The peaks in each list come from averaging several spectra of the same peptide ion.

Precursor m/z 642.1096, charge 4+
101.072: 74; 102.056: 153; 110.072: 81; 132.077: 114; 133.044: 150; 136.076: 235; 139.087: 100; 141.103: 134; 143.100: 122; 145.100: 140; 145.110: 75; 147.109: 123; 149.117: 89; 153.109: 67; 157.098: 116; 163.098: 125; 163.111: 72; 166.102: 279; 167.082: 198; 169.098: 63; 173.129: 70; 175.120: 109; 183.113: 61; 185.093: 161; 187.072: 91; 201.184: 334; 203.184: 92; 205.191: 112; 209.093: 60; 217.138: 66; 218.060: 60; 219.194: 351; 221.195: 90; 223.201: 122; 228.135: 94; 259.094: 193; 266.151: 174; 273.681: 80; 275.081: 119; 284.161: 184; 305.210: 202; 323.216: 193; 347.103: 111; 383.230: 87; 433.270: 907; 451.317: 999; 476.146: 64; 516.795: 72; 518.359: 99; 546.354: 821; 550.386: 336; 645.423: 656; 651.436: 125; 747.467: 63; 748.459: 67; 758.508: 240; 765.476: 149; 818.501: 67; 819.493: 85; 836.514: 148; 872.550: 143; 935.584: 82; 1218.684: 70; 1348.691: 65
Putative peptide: [iTRAQ8plex]-QIVLNC[Carbamidomethyl]GEEPSVVANTVK[iTRAQ8plex] (99%)
Mods: an iTRAQ 8-plex tag on the N-terminus, carbamidomethylation on C6 and an iTRAQ 8-plex tag on K18 | Chemical formula: C97[13C]14H189N29[15N]2O35S | Theoretical neutral mass: 2564.4093 Da | Share of listed intensity explained: 66% | Bonds covered: 11 of 17
Fragment matches:
451.317	y1
433.270	b1
546.354	b2
645.423	b3
550.386	y2
758.508	b4
305.210	tag ion
167.082	internal PS-H2O
259.094	internal EE
284.161	internal PSV
266.151	internal PSV-H2O
185.093	internal PS
102.056	immonium E
133.044	immonium C(cam)
765.476	y4
836.514	y5
872.550	b5
651.436	y3
275.081	internal NC[Carbamidomethyl]
157.098	internal PS-CO
347.103	internal C[Carbamidomethyl]GE
518.359	a2
228.135	internal LN
187.072	internal GE
383.230	internal PSVV
819.493	y5-NH3
935.584	y6
101.072	immonium Q
818.501	y5-H2O
748.459	y4-NH3
476.146	internal C[Carbamidomethyl]GEE
747.467	y4-H2O
218.060	internal C[Carbamidomethyl]G

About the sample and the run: Organism of origin: Escherichia coli. Dissociation method: HCD.